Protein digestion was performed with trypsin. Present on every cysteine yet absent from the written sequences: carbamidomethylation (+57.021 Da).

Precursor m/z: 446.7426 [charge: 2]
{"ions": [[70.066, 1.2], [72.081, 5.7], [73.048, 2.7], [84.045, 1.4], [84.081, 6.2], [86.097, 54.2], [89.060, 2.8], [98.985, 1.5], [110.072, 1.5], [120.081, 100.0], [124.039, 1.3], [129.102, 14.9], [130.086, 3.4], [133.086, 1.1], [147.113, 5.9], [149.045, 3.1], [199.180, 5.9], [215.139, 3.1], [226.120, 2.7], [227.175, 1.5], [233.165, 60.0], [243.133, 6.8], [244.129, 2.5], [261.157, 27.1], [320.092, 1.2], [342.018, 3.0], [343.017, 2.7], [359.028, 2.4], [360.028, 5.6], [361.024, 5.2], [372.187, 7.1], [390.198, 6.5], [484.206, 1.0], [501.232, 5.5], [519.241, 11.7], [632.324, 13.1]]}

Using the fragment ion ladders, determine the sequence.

In neutral form, the 2+ precursor at m/z 446.7426 has a mass of 891.471 Da.

Here is the y series, read from the C-terminus and starting from water plus a proton (19.018):
y1 147.113: +128.095 = K
y3 390.198: +243.085 = a gap that fits D + Q, or E + N, or G + W (order open)
y4 519.241: +129.043 = E
Whole peptide (MH+) minus the last y ion: 373.24 = a gap that this step does not resolve

b series | from N-terminus | start H+ (1.007):
b2 261.157: +260.150 = a gap that fits F + L/I (order open)
b(n) 632.324: +371.167 = a gap that this step does not resolve
Step from the final b ion to the whole peptide (MH+ - H2O): 242.14 = a gap that fits E + L/I, or K + N (order open)

Given the precursor mass, the b ion at 261.157 and the y ion at 519.241 break bonds that are 113.09 apart: L/I
Given the precursor mass, the b ion at 632.324 and the y ion at 390.198 break bonds that are 129.04 apart: E
Given the precursor mass, the b ion at 632.324 and the y ion at 147.113 break bonds that are 114.05 apart: N

What the steps support is [260.150]LEENK; they leave the rest open. L = Leu or Ile.

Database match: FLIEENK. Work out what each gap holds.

Gap 260.150 -> FL (260.152)
Calculated mass 891.470 Da; observed 891.471 Da.

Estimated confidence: high
Peak annotations: 120.081 -> immonium F, 233.165 -> a2, 86.097 -> immonium L/I, 261.157 -> b2, 129.102 -> y1-H2O, 632.324 -> b5, 519.241 -> y4, 372.187 -> y3-H2O, 243.133 -> int IE, 390.198 -> y3, 84.081 -> immonium K-NH3, 199.180 -> int LI-CO, 147.113 -> y1, 501.232 -> y4-H2O, 130.086 -> y1-NH3, 215.139 -> int IE-CO, 244.129 -> y2-NH3, 227.175 -> int LI, 84.045 -> immonium E-H2O